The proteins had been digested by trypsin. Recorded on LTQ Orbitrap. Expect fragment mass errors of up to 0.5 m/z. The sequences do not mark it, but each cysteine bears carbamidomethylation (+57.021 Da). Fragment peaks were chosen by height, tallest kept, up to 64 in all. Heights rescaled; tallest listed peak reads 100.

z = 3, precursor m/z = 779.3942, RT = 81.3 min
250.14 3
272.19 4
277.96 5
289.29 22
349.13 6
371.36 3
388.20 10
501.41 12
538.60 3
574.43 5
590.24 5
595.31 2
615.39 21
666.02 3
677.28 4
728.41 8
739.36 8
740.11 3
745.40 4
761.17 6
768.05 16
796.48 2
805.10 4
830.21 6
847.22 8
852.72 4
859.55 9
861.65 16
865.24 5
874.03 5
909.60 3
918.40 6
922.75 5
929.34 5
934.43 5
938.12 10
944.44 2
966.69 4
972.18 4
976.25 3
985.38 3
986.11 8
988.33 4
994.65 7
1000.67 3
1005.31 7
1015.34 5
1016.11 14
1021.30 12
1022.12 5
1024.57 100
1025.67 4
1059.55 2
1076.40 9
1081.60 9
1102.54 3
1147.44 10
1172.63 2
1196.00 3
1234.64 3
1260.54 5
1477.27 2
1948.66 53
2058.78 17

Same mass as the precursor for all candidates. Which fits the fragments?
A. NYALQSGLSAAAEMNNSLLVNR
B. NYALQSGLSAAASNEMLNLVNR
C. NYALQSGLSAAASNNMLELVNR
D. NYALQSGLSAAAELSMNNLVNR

The answer is NYALQSGLSAAASNEMLNLVNR, option B. Counting the matched b and y ions gives 23 for A, 29 for B, 25 for C and 23 for D.

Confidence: 99%
Matched peaks: 250.14 is a(2); 272.19 is y(2)-17; 277.96 is b(2); 289.29 is y(2); 349.13 is b(3); 388.20 is y(3); 501.41 is y(4); 538.60 is b(11)^2+; 574.43 is b(12)^2+; 590.24 is b(5); 595.31 is y(10)^2+; 615.39 is y(5); 677.28 is b(6); 728.41 is y(6); 739.36 is b(15)^2+; 745.40 is y(14)^2+; 805.10 is b(16)^2+; 847.22 is b(8); 859.55 is y(7); 861.65 is b(17)^2+; 874.03 is y(17)^2+; 909.60 is b(18)-18^2+; 918.40 is b(18)^2+; 934.43 is b(9); 938.12 is y(18)^2+; 994.65 is y(19)^2+; 1005.31 is b(10); 1021.30 is y(20)-18^2+ or y(20)-17^2+; 1024.57 is b(20)^2+; 1076.40 is b(11); 1081.60 is b(21)^2+; 1102.54 is y(9); 1147.44 is b(12); 1172.63 is y(10)-17; 1234.64 is b(13); 1260.54 is y(11); 1948.66 is b(19); 2058.78 is y(20)